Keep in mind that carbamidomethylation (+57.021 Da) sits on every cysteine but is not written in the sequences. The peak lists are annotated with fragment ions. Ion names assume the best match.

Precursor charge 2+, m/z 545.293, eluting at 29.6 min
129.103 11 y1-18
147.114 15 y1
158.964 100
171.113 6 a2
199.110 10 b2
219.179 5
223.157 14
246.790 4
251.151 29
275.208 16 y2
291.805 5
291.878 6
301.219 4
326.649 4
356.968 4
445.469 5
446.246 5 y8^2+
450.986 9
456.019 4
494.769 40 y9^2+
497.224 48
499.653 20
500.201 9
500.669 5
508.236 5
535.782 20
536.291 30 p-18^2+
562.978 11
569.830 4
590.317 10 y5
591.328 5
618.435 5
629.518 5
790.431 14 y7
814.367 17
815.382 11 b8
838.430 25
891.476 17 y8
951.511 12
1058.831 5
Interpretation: TPTSLADEKK - 99%
Molecular formula: C46H80N12O18 | Monoisotopic mass: 1088.5714 Da | Explained intensity: 32% | From protein: Pre-mRNA-splicing factor cwf22 (cwf22, Q9P6R9) | Protein positions: 62-71 | Neutral mass: 1088.571 Da | Residues whose order the peaks leave open: S4-L5, A6-E8

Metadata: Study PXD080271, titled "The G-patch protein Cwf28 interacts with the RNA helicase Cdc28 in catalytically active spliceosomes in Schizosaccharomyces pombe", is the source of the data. The sample was taken from Schizosaccharomyces pombe. Sample conditions: strain: h- cwf28-TAP::KanMX4; genotype: Cwf28 C-terminally TAP-tagged; material: tandem affinity purification eluate from cells; treatment: bait: Cwf28-TAP; medium: YE + 5S, 32 °C; extract: tandem affinity purification, tryptic digest. Digestion protease: trypsin. Tandem mass spectra were obtained on LTQ Orbitrap Elite by means of HCD fragmentation.